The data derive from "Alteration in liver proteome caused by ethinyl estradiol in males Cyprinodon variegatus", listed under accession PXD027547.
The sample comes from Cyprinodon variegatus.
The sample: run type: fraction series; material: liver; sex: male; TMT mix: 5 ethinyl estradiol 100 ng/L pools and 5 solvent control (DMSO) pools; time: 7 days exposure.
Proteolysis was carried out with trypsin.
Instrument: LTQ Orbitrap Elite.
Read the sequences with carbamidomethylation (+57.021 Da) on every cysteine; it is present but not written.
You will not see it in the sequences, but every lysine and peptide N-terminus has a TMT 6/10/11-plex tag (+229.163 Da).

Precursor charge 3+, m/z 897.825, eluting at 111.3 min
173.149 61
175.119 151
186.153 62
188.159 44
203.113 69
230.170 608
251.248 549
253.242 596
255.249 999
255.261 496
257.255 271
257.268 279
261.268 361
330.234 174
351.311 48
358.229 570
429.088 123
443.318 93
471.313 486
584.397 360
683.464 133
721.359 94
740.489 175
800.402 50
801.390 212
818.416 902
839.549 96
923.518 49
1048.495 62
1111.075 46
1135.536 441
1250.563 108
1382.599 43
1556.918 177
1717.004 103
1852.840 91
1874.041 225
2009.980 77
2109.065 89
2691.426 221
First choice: QLIVGVNKMDSTEPPYSQAR - firm
Molecular formula: C112[13C]8H197N29[15N]2O36S; Matched intensity: 53%; Bond coverage: 12 of 19; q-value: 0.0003; Precursor neutral mass: 2690.453 Da; Order not fixed by the main ion series: N7-M9, T12-E13, P15-A19
Ion assignments: {"175.119": "y1", "230.170": "whole tag", "330.234": "a1", "358.229": "b1", "443.318": "a2", "471.313": "b2", "584.397": "b3", "683.464": "b4", "721.359": "y6", "740.489": "b5", "800.402": "y7-H2O", "801.390": "y7-NH3", "818.416": "y7", "839.549": "b6", "1048.495": "y9", "1111.075": "y18++", "1135.536": "y10", "1250.563": "y11", "1556.918": "b10", "1874.041": "b13"}